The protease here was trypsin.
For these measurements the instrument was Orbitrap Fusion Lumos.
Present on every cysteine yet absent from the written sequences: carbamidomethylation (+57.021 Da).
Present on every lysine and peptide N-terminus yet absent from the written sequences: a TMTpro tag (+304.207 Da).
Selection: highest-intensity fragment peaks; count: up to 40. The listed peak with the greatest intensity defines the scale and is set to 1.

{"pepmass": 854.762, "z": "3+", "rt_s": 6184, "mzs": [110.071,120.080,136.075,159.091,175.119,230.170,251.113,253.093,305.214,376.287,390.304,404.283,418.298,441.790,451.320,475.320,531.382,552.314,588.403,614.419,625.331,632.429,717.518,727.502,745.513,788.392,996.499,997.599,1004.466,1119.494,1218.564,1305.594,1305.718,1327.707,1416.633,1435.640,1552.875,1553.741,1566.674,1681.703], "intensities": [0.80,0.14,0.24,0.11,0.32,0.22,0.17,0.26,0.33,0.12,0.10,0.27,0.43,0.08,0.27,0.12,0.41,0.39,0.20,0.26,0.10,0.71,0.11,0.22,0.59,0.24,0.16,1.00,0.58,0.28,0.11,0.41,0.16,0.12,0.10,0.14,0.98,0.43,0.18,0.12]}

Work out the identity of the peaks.
imm(H) 110.07
imm(Y) 136.08
y1 175.12
int. HD 253.09
intact tag 305.21
a1 390.30
b1 418.30
b5++ 441.79
b2 531.38
b3-H2O 614.42
y5 625.33
b3 632.43
a4 717.52
b4-H2O 727.50
b4 745.51
y6 788.39
b6 997.60
y8 1004.47
y9 1119.49
y10 1218.56
y11 1305.59
y12-H2O 1416.63

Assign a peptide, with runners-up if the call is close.
LITLHDMESVDSEYYSSLR
Confidence: 99%

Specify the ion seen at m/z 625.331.
The peak at m/z 625.331 is assigned to y5, which represents the last 5 residues (YSSLR), charge 1+.

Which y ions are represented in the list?
y1, y5, y6, y8, y9, y10 and y11.